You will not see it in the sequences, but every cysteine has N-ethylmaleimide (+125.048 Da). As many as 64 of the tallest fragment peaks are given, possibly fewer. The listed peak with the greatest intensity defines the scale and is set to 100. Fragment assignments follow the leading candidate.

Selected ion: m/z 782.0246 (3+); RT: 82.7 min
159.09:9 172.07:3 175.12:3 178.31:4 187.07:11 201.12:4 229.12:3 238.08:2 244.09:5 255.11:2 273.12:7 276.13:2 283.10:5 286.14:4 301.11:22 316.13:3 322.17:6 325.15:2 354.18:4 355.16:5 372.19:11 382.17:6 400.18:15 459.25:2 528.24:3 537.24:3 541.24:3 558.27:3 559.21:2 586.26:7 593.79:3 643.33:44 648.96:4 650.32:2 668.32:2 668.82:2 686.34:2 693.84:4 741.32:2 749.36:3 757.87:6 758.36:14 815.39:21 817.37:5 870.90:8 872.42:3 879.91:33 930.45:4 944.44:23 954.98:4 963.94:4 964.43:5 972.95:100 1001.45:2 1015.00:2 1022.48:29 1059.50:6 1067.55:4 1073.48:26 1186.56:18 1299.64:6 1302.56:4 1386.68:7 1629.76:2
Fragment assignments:
175.12: y1 +R
459.25: y3 +HF
643.33: y5 +PS
322.17: y5++
758.36: y6 +D
944.44: y7 +W
1073.48: y8 +E
537.24: y8++
1186.56: y9 +L
593.79: y9++
1299.64: y10 +L
650.32: y10++
1386.68: y11 +S
693.84: y11++
757.87: y12++ +Q
1629.76: y13 +D
815.39: y13++
879.91: y14++ +E
972.95: y15++ +W
1022.48: y16++ +V
172.07: b3 +GGG
301.11: b4 +E
400.18: b5 +V
586.26: b6 +W
528.24: y8-H2O++
749.36: y12-NH3++
870.90: y14-H2O++
963.94: y15-H2O++
964.43: y15-NH3++
283.10: b4-H2O
382.17: b5-H2O
273.12: a4
372.19: a5
558.27: a6
187.07: int. GE
201.12: int. SL
229.12: int. EV
244.09: int. DQ
286.14: int. GEV
316.13: int. WE
559.21: int. WEDQ
159.09: imm(W)
Putative peptide: GGGEVWEDQSLLEWDPSHFR (high)
Formula: C105H146N28O34; Monoisotopic mass: 2343.0556 Da; Precursor error: -1.6 ppm; Matched intensity: 87%; Bonds covered: 15 of 19; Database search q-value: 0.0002

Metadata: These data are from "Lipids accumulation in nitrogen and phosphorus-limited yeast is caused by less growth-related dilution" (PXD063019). The study's record names Yarrowia lipolytica and Rhodotorula toruloides. The sample: strain: IFO0880; material: cells; method: label-free data-dependent acquisition, Orbitrap Fusion Lumos. The protease here was trypsin. Fragmentation = HCD.